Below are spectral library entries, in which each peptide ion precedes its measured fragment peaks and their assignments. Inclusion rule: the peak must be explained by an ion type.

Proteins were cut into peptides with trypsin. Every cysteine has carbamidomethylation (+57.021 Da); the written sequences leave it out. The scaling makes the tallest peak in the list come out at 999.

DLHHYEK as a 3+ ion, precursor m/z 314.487
x: 110.071 | ab: 999 | ion: Imm-H
x: 84.081 | ab: 917 | ion: Imm-K-NH3
x: 86.096 | ab: 871 | ion: Imm-L/I
x: 129.102 | ab: 639 | ion: y1-H2O
x: 88.039 | ab: 618 | ion: a1
x: 130.086 | ab: 535 | ion: y1-NH3
x: 201.123 | ab: 531 | ion: a2
x: 147.113 | ab: 501 | ion: y1
x: 102.055 | ab: 353 | ion: Imm-E
x: 136.076 | ab: 292 | ion: Imm-Y
x: 251.150 | ab: 278 | ion: int LH
x: 84.044 | ab: 235 | ion: Imm-E-H2O
x: 357.172 | ab: 226 | ion: y5++
x: 275.125 | ab: 196 | ion: int HH
x: 74.060 | ab: 155 | ion: y1++
x: 301.130 | ab: 125 | ion: int HY
x: 258.143 | ab: 116 | ion: y2-H2O
x: 576.280 | ab: 92 | ion: y4
x: 338.182 | ab: 68 | ion: a3
x: 288.643 | ab: 64 | ion: y4++
Certainty: high, 90%